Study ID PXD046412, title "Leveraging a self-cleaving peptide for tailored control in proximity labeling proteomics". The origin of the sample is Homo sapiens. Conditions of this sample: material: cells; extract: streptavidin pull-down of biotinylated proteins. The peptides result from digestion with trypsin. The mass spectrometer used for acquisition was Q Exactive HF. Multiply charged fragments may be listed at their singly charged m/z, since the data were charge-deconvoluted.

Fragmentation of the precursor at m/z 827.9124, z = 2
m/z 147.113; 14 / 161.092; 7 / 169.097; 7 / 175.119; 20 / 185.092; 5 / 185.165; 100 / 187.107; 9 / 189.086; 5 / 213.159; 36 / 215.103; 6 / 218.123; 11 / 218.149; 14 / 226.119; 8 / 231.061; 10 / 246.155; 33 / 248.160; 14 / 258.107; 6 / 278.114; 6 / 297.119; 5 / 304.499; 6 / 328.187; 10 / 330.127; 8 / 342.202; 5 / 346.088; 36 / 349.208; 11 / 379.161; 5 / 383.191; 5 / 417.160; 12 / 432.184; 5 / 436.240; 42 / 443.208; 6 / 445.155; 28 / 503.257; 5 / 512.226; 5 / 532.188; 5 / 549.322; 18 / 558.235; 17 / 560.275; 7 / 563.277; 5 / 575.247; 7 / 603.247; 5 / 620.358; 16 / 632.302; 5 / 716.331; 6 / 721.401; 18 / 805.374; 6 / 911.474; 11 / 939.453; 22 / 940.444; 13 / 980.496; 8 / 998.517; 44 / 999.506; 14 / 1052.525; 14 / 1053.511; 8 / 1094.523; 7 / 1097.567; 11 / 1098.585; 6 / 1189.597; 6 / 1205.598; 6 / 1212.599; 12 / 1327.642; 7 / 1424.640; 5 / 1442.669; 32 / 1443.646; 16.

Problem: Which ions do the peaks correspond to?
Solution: 147.11 [y1], 248.16 [y2], 349.21 [y3], 436.24 [y4], 549.32 [y5], 620.36 [y6], 721.40 [y7], 911.47 [y8], 998.52 [y9], 1097.57 [y10], 1212.60 [y11], 1327.64 [y12], 1442.67 [y13], 213.16 [b2], 328.19 [b3], 443.21 [b4], 558.24 [b5], 980.50 [y9-H2O], 1424.64 [y13-H2O], 185.17 [a2], 161.09 [int ST-CO], 169.10 [int VS-H2O], 187.11 [int VS], 189.09 [int ST], 215.10 [int VD], 231.06 [int DD], 278.11 [int SW(kyn)], 330.13 [int VDD], 346.09 [int DDD], 379.16 [int SW(kyn)T], 417.16 [int DDVS], 445.16 [int VDDD]

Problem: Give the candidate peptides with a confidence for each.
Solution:
1) IVDDDVSW(kyn)TAISTTK, probability 0.90

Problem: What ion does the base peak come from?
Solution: The ion observed at m/z 185.165 is a2. It represents the first 2 residues (IV), charge 1+, minus CO.